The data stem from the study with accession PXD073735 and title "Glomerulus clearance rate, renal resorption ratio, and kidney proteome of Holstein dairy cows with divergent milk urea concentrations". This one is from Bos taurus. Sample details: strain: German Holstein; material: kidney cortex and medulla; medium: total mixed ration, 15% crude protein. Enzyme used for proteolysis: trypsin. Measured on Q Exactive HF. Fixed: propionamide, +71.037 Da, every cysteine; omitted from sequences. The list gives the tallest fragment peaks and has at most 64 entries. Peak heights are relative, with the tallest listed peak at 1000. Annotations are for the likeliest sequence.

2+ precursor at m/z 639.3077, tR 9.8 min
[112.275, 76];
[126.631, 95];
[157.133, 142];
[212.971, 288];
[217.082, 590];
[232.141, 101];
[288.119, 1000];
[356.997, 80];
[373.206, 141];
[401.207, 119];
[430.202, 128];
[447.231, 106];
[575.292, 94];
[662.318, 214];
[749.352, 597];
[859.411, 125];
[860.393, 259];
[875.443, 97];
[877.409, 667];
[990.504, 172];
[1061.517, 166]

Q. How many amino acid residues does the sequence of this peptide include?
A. The peptide is 12 residues long.

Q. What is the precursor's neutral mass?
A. 1276.601 Da; that is (m/z − 1.00728) times 2.

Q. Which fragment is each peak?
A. 232.14 y2 +GR | 447.23 y4 +SQ | 575.29 y5 +Q | 662.32 y6 +S | 749.35 y7 +S | 877.41 y8 +Q | 990.50 y9 +I | 1061.52 y10 +A | 217.08 b2 +SE | 288.12 b3 +A | 401.21 b4 +I | 430.20 y4-NH3 | 859.41 y8-H2O | 860.39 y8-NH3 | 373.21 a4

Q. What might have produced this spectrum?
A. SEAIQSSQSQGR [0.99]

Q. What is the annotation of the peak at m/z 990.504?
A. m/z 990.504 is labelled y9, which refers to the last 9 residues (IQSSQSQGR), charge 1+.